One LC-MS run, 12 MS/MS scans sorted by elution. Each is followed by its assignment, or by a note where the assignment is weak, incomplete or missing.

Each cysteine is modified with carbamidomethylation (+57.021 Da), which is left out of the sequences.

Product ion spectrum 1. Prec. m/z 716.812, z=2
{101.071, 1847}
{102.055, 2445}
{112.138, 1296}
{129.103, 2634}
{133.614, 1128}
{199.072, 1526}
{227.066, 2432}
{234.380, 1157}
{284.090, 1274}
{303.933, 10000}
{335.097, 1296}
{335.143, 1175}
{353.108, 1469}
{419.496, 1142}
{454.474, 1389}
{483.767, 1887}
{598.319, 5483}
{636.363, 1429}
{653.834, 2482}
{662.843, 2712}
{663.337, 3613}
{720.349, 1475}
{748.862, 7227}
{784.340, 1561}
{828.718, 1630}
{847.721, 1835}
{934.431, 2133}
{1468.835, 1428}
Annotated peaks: none made
Putative peptide: unknown

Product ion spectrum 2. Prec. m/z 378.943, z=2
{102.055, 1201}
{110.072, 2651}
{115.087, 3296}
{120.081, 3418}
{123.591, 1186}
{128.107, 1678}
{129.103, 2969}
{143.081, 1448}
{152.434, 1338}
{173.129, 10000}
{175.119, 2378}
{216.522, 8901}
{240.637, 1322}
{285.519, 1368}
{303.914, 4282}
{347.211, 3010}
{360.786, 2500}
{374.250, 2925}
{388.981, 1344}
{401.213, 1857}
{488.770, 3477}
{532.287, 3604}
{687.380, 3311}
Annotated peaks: none made
Putative peptide: unassigned

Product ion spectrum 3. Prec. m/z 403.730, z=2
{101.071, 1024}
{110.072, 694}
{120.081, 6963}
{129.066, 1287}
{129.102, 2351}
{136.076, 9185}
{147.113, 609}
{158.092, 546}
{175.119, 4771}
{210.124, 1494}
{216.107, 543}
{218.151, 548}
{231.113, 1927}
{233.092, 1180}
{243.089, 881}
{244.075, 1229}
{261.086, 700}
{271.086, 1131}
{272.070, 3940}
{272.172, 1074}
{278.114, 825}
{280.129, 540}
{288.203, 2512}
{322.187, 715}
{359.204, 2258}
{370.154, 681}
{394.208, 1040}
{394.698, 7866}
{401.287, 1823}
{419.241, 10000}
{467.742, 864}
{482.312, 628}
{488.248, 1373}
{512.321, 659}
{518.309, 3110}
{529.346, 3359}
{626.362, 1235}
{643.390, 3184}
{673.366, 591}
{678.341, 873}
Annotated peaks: none made
Putative peptide: not identified

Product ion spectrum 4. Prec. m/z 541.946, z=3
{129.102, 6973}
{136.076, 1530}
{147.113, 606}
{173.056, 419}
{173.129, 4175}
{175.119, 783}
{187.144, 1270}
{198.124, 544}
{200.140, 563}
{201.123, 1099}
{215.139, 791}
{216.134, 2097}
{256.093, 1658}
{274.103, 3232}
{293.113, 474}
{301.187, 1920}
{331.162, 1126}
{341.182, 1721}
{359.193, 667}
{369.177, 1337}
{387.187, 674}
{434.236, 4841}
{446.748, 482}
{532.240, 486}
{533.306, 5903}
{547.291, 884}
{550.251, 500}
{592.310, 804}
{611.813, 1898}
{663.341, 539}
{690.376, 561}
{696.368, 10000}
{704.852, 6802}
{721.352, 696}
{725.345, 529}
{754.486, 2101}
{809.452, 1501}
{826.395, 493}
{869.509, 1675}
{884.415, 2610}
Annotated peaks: 175.119 -> y1 | 547.291 -> y9^2 | 611.813 -> y10^2 | 704.852 -> y11^2 | 216.134 -> b2 | 198.124 -> b2-H2O | 136.076 -> immonium Y
Putative peptide: SKWEQAGYTELRR
Confidence in the match: fairly high
Runners-up: nothing close
Probable second peptide in the scan: GDTLYVGTTR [z=2] - 173.056 -> b2 | 274.103 -> b3 | 387.187 -> b4 | 434.236 -> y4 | 533.306 -> y5 | 550.251 -> b5 | 696.368 -> y6 | 809.452 -> y7

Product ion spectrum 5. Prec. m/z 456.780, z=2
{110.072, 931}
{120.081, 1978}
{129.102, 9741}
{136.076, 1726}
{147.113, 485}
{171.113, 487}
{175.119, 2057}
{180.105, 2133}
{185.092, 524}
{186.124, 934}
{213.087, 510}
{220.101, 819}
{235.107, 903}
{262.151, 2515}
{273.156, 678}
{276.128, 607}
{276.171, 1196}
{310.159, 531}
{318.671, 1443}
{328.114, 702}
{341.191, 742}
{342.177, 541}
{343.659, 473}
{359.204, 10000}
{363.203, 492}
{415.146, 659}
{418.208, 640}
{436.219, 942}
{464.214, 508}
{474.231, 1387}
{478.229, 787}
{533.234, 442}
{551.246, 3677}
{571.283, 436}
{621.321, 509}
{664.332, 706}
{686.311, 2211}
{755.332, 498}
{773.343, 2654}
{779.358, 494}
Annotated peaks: none made
Putative peptide: no reliable match
Some peaks fit a peptide that may have been co-isolated: SGKYDLDFKSPDDPSR [z=4] - 175.119 -> y1 | 262.151 -> y2 | 273.156 -> b3 | 359.204 -> y3 | 436.219 -> b4 | 474.231 -> y4 | 551.246 -> b5 | 664.332 -> b6 | 686.311 -> y6 | 773.343 -> y7 | 779.358 -> b7

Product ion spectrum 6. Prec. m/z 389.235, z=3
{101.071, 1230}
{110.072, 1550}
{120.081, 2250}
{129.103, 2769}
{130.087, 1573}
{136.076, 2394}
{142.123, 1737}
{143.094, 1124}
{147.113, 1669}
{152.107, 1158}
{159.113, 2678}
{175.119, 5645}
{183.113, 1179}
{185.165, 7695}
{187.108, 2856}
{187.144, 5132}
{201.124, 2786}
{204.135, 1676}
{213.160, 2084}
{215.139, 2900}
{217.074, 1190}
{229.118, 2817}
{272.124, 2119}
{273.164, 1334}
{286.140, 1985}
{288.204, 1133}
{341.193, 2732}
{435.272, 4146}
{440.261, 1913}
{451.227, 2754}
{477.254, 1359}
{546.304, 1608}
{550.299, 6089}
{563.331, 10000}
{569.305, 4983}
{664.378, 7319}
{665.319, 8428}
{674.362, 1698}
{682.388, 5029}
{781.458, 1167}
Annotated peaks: none made
Putative peptide: unknown
Some peaks fit a peptide that may have been co-isolated: VLGDVIEVHGK [z=3] - 147.113 -> y1 | 204.135 -> y2 | 213.160 -> b2 | 341.193 -> y3 | 440.261 -> y4 | 569.305 -> y5 | 682.388 -> y6 | 781.458 -> y7

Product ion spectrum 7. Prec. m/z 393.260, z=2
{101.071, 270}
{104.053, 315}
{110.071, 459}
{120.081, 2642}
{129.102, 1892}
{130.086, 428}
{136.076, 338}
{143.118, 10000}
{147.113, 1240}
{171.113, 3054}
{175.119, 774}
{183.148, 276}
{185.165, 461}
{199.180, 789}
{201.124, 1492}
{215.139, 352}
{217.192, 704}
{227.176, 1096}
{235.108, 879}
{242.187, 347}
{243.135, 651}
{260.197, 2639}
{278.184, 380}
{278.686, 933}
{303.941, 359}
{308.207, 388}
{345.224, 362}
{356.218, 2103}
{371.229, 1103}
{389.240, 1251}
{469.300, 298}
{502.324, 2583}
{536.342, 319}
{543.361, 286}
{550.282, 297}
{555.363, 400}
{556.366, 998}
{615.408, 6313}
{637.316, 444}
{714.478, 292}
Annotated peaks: 147.113 -> y1 | 260.197 -> y2 | 389.240 -> y3 | 502.324 -> y4 | 615.408 -> y5 | 308.207 -> y5^2 | 714.478 -> y6 | 171.113 -> b2 | 129.102 -> y1-H2O | 130.086 -> y1-NH3 | 242.187 -> y2-H2O | 371.229 -> y3-H2O | 143.118 -> a2 | 199.180 -> int IL-CO | 215.139 -> int LE-CO | 227.176 -> int IL | 243.135 -> int LE | 356.218 -> int ILE | 469.300 -> int ILEL
Putative peptide: AVILELK
Confidence in the match: fairly high
Runners-up: nothing close

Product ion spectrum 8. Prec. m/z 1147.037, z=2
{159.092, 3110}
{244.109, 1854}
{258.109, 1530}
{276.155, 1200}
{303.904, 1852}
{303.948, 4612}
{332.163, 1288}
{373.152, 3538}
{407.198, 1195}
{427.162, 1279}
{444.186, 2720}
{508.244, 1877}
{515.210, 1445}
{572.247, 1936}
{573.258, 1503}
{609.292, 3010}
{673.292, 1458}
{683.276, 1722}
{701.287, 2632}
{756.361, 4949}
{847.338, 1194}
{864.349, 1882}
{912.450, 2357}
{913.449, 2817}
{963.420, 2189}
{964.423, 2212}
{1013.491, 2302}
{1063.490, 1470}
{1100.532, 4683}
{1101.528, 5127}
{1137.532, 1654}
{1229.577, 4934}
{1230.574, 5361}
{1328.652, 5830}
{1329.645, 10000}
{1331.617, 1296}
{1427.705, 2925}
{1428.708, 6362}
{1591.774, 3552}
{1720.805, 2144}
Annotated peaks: 1013.491 -> y9 | 609.292 -> y11^2
Putative peptide: DVPYAAMGGLTGFSSLAEGYMR
Confidence in the match: very low
Runners-up: DLVDFASTSQAFGEDPLSHEK, very low
Another sequence also explains some of the peaks.

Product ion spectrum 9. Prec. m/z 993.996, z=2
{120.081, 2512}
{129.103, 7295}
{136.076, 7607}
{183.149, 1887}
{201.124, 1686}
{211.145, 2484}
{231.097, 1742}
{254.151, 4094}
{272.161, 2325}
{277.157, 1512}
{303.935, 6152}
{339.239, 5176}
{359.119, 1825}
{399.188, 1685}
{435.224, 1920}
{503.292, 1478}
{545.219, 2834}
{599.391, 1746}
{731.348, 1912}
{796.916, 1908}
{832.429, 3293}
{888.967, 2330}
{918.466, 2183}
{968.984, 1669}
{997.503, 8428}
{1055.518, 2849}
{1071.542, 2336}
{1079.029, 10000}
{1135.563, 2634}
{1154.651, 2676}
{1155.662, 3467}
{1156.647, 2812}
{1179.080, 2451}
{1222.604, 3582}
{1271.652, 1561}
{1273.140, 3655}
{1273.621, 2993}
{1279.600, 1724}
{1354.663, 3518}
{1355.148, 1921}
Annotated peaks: none made
Putative peptide: unidentified

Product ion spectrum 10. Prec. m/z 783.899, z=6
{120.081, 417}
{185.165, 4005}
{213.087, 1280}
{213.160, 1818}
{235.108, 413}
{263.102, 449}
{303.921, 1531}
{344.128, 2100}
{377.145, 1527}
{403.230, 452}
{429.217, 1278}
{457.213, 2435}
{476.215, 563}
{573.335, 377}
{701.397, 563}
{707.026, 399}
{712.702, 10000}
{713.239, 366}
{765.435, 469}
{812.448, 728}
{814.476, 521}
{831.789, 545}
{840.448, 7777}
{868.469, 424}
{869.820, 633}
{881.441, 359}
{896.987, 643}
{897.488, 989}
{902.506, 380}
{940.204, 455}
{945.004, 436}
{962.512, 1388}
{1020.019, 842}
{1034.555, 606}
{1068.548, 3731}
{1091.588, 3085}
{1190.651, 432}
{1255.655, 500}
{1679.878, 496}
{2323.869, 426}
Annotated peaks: none made
Putative peptide: none found

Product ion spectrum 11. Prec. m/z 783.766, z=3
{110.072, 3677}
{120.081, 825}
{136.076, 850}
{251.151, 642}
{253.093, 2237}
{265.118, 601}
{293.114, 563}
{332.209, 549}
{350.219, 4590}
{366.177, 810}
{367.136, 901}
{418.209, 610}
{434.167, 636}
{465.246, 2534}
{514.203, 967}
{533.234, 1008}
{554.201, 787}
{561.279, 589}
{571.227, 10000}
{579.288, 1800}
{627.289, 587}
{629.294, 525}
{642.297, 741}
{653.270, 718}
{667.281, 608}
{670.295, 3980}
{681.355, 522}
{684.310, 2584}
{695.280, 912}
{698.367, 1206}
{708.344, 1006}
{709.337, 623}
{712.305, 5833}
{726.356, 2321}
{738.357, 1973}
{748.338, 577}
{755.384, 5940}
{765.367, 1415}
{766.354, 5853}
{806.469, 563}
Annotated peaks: none made
Putative peptide: not identified

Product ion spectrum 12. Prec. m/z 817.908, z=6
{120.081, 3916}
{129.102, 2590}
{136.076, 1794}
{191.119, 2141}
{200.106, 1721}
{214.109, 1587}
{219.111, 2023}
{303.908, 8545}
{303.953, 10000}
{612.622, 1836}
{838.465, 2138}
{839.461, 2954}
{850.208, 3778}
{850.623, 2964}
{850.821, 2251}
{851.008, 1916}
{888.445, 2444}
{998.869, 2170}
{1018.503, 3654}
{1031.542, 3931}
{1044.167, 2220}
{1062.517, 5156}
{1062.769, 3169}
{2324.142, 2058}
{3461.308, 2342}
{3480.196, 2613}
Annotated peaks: none made
Putative peptide: no confident match

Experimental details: This sample is of Mus musculus origin. The sample: genotype: wild type; health: healthy. Enzyme: trypsin. Fragmentation was carried out by HCD, with Q Exactive HF-X as the instrument.